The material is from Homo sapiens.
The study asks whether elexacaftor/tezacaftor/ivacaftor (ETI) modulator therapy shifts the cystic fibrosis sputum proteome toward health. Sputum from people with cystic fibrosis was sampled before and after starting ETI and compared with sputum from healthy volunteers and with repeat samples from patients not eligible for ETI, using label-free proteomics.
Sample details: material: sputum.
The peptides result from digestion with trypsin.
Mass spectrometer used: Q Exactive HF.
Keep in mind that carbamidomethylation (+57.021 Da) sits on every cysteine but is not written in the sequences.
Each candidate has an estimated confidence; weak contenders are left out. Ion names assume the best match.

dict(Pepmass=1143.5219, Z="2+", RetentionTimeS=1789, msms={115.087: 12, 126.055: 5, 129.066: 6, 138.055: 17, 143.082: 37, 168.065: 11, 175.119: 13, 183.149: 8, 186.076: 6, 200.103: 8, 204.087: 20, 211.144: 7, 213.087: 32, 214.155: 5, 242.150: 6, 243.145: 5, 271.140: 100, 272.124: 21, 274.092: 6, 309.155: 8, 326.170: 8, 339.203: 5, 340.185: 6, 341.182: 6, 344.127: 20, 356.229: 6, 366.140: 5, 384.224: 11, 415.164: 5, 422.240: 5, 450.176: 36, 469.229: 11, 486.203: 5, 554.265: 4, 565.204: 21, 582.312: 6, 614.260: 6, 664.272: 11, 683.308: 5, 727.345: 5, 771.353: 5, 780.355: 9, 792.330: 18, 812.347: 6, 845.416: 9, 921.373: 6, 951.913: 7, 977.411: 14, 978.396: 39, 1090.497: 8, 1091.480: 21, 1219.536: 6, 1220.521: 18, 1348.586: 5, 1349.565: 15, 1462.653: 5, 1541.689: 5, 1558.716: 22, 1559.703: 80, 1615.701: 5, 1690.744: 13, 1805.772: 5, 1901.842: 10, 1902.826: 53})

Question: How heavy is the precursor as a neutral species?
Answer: Neutral mass = 2 × (m/z − 1.00728) = 2285.029 Da.

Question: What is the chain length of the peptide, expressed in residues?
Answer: 20 residues in total.

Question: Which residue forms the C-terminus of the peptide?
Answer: Arginine [R].

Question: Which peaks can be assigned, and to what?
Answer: {"y1": 175.12, "y3": 450.18, "y4": 565.20, "y5": 664.27, "y6": 792.33, "y7": 921.37, "y8": 978.40, "y9": 1091.48, "y10": 1220.52, "y11": 1349.57, "y12": 1462.65, "y13": 1559.70, "y13(2+)": 780.36, "y14": 1690.74, "y15": 1805.77, "y16": 1902.83, "y16(2+)": 951.91, "b2": 143.08, "b3": 271.14, "b4": 384.22, "b7": 727.35, "y13-H2O": 1541.69, "y13-H2O(2+)": 771.35, "a2": 115.09, "a3": 243.15, "a4": 356.23, "internal LP-CO": 183.15, "internal AQ": 200.10, "internal LP": 211.14, "internal PD": 213.09, "internal QL-CO": 214.16, "internal QL": 242.15, "internal LPD": 326.17, "internal QLP": 339.20, "internal PLE": 340.19, "internal PDM": 344.13, "internal PLEE": 469.23, "internal PDMPL": 554.27, "internal PLEEL": 582.31, "internal PDMPLE": 683.31}

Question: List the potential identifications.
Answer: {"AAQLPDMPLEELGQ(+0.98)QVDCDR": 0.98}

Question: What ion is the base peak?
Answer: m/z 271.140 represents b3, namely the first 3 residues (AAQ), charge 1+.

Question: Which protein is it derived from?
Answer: Mucin-5B (MUC5B, Q9HC84), residues 1382 to 1401.